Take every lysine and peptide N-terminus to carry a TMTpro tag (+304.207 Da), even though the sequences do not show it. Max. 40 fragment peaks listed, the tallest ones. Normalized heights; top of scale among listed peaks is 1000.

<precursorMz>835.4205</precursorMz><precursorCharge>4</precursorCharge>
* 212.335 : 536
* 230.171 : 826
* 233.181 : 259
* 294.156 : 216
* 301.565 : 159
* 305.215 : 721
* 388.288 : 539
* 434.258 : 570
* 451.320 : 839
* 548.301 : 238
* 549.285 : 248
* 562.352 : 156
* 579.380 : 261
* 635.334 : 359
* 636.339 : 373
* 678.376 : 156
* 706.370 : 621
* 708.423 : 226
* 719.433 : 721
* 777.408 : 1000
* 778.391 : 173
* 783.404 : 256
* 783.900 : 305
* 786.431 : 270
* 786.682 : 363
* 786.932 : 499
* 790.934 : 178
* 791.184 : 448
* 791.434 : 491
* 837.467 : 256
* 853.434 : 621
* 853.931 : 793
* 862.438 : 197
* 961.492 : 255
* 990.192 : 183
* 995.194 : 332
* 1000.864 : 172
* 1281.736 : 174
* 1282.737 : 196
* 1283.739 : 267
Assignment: ENSAAPSPGRPQS(+79.97)AS(+79.97)PAKEEQK
P(correct): 95%
Chemical formula: C117[13C]21H229N33[15N]6O51P2; Calculated monoisotopic mass: 3337.6527 Da; Matched intensity: 47%; Cleavages seen: 12 of 21; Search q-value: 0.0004; Organism: Mus musculus; Measured neutral mass: 3337.653 Da; Residues whose order the peaks leave open: P6-S7, P8-R10, P11-S15, P16-K18
Fragment ions:
* 212.335 : 536 "n/a"
* 230.171 : 826 "n/a"
* 233.181 : 259 "n/a"
* 294.156 : 216 "n/a"
* 301.565 : 159 "n/a"
* 305.215 : 721 "tag ion"
* 388.288 : 539 "n/a"
* 434.258 : 570 "b1"
* 451.320 : 839 "y1"
* 548.301 : 238 "b2"
* 549.285 : 248 "n/a"
* 562.352 : 156 "y2-NH3"
* 579.380 : 261 "y2"
* 635.334 : 359 "b3"
* 636.339 : 373 "b10++"
* 678.376 : 156 "a4"
* 706.370 : 621 "b4"
* 708.423 : 226 "y3"
* 719.433 : 721 "y7++"
* 777.408 : 1000 "b5"
* 778.391 : 173 "n/a"
* 783.404 : 256 "b13-H3PO4++"
* 783.900 : 305 "b13-H3PO4++ iso1"
* 786.431 : 270 "n/a"
* 786.682 : 363 "n/a"
* 786.932 : 499 "n/a"
* 790.934 : 178 "n/a"
* 791.184 : 448 "n/a"
* 791.434 : 491 "n/a"
* 837.467 : 256 "y4"
* 853.434 : 621 "n/a"
* 853.931 : 793 "n/a"
* 862.438 : 197 "n/a"
* 961.492 : 255 "b7"
* 990.192 : 183 "n/a"
* 995.194 : 332 "n/a"
* 1000.864 : 172 "n/a"
* 1281.736 : 174 "n/a"
* 1282.737 : 196 "n/a"
* 1283.739 : 267 "n/a"

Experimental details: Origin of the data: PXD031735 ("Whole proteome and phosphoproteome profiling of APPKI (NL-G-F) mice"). The sample was taken from Mus musculus. Experimental condition: material: brain. The protease here was trypsin. Acquisition: HCD on Q Exactive HF.